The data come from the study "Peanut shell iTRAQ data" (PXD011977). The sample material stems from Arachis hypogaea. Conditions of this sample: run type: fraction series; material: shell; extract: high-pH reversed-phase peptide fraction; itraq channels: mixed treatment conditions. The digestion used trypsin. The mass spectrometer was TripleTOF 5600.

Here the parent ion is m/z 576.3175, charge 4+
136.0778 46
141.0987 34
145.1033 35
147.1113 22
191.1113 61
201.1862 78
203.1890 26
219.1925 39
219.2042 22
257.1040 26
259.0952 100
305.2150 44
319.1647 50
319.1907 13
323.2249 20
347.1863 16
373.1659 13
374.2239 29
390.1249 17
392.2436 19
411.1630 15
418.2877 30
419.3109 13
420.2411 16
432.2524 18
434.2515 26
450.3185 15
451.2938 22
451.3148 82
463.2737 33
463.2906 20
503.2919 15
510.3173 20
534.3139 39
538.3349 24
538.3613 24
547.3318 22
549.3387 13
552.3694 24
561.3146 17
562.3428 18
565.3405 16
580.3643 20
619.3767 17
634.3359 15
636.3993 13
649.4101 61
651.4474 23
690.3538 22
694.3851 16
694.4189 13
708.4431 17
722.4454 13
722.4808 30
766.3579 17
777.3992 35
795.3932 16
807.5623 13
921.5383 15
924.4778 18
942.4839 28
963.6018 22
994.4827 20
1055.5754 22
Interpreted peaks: 305.2150 -> tag ion, 392.2436 -> b1, 451.3148 -> y1, 463.2737 -> b2, 534.3139 -> b3, 562.3428 -> y2-NH3, 619.3767 -> y3-NH3, 636.3993 -> y3, 777.3992 -> b6-H2O, 921.5383 -> y6, 924.4778 -> b7-H2O, 942.4839 -> b7, 1055.5754 -> b8
Call: (+304.21)-SAASSSFIVVQGLDGQK(+304.21)
How sure: 0.99
PTMs: an iTRAQ 8-plex tag on the N-terminus and an iTRAQ 8-plex tag on K17 | Precursor error: -16.5 ppm | Explained intensity: 23% | Bonds covered: 8 of 16 | Order not fixed by the main ion series: S4-F7, V9-Q11, G12-D14, G15-Q16